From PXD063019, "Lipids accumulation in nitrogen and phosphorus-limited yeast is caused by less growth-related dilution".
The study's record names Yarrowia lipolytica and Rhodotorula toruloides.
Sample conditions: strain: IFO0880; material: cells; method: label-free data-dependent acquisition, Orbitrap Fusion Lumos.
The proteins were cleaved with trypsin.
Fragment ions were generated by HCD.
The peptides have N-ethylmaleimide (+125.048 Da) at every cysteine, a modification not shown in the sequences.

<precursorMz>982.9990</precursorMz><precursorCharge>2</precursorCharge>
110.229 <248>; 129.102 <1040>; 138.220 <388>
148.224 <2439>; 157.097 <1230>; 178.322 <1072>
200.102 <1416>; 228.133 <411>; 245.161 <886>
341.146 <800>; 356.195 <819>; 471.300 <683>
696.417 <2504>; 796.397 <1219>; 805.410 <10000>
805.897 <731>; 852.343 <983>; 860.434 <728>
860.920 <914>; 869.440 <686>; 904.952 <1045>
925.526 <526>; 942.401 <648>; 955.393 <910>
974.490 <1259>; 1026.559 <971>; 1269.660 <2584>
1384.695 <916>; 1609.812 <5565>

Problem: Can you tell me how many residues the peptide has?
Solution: Length: 19 residues.

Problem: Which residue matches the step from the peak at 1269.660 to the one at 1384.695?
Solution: Here the gap is 115.035, a match for aspartate (D) with its residue mass of 115.027.

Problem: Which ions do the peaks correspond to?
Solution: y(15)++ = 805.41, y(15) = 1609.81, y(11) = 1269.66, y(6) = 696.42, int AQ = 200.10, prec-NH3++ = 974.49, b(2) = 157.10, y(15)-H2O++ = 796.40, y(17)++ = 904.95, a(2) = 129.10, y(9) = 1026.56, y(12) = 1384.70, y(16)-NH3++ = 860.92, b(4) = 356.20, int PGAD = 341.15, y(16)-H2O++ = 860.43, y(16)++ = 869.44, y(4) = 471.30, y(8) = 925.53, b(3) = 228.13

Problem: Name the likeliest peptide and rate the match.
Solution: GVAQPGADGWTTQPQRPAK, 99%

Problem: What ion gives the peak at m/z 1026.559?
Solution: m/z 1026.559 is identified as y(9), representing the last 9 residues (TTQPQRPAK), charge 1+.

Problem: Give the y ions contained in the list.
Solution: y4, y6, y8, y9, y11, y12, y15, y16 and y17.

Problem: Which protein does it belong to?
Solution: RHTO0S14e01486g1_1 (RHTO0S_14e01486g, A0A061BBG3, Rhodotorula toruloides), residues 1496 to 1514 (other genes whose proteins hold it: 3).

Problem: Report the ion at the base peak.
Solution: Peak at m/z 805.410, assigned y(15)++: the last 15 residues (PGADGWTTQPQRPAK), charge 2+.